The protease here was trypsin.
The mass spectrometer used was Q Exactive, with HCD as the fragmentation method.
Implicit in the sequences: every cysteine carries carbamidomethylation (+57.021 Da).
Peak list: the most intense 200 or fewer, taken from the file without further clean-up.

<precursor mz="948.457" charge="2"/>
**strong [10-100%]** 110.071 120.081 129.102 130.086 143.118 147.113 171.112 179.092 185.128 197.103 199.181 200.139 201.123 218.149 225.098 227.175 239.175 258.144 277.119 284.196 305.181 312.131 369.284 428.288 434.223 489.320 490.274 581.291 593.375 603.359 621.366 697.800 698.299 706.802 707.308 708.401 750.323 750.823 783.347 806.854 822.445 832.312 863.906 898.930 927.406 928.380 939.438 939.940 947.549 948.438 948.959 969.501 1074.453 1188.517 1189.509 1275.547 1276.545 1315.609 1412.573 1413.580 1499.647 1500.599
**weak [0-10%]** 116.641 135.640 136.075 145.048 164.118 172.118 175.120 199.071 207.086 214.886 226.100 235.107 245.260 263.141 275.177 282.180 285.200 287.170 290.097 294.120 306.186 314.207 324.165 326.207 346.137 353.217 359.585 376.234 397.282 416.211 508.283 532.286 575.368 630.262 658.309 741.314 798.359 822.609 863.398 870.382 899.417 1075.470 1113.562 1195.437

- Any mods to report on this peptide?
  No modifications to list.

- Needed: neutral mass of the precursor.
  1894.899 Da, i.e. (m/z − 1.00728) × 2.

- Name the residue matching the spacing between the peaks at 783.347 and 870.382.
  The gap is 87.035, which matches serine (S), residue mass 87.032.

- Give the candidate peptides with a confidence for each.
  1. VALLSHSNFGSSDFESAK (prob. 99%)

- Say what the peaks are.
  110.07,imm. H
120.08,imm. F
129.10,y1-H2O
130.09,y1-NH3
143.12,a2
147.11,y1
171.11,b2
172.12,b2 isotope
185.13,internal AL
197.10,internal SH-CO
199.18,internal LL-CO
200.14,y2-H2O
201.12,y2-NH3
207.09,internal SH-H2O
218.15,y2
225.10,internal SH
226.10,internal SH isotope
227.18,internal LL
277.12,internal FE
284.20,b3
285.20,b3 isotope
287.17,y3-H2O
290.10,internal SSD
294.12,internal SHS-H2O
305.18,y3
306.19,y3 isotope
312.13,internal SHS
314.21,internal LLS
369.28,a4
397.28,b4
416.21,y4-H2O
434.22,y4
581.29,y5
593.38,a6
603.36,b6-H2O
621.37,b6
658.31,b13++
697.80,y13-H2O++
698.30,y13-NH3++
706.80,y13++
707.31,y13++ isotope
708.40,b7
741.31,y14-H2O++
750.32,y14++
750.82,y14++ isotope
783.35,y7
798.36,y15-NH3++
806.85,y15++
822.45,b8
863.40,y16++
863.91,y16++ isotope
870.38,y8
898.93,y17++
927.41,y9
939.44,p-H2O++
939.94,p-H2O++ isotope
969.50,b9
1074.45,y10
1113.56,b11
1188.52,y11
1275.55,y12
1276.55,y12 isotope
1315.61,b13
1499.65,y14

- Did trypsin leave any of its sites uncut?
  No site was missed.

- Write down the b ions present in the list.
  b2, b3, b4, b6, b7, b8, b9, b11 and b13.

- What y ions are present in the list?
  y1, y2, y3, y4, y5, y7, y8, y9, y10, y11, y12, y13, y14, y15, y16 and y17.